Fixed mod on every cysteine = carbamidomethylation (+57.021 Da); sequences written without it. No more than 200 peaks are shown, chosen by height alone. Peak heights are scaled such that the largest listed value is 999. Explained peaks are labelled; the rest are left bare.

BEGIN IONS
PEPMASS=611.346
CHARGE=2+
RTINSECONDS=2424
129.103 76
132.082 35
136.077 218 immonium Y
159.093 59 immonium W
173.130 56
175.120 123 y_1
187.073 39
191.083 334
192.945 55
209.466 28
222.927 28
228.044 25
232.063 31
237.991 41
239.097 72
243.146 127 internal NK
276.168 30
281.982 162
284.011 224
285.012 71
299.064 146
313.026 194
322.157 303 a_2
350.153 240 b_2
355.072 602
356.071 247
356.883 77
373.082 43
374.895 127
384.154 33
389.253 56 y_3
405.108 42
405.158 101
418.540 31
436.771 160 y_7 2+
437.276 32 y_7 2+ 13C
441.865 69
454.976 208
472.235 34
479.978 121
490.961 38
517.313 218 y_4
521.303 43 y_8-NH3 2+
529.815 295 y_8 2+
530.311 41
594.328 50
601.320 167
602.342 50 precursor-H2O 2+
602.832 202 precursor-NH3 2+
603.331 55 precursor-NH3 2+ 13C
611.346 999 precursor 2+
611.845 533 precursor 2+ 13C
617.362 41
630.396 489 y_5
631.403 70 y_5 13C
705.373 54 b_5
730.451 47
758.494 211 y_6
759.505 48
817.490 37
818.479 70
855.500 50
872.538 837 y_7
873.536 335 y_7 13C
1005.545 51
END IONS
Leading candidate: YWNKLQTLR
Match confidence: 99%
Modified residues: none; Formula: C57H88N16O14; Share of listed intensity explained: 59%; Order not shown by the fragments: T7-L8

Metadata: Organism: Homo sapiens. The digesting enzyme was trypsin. Peptide fragmentation: HCD.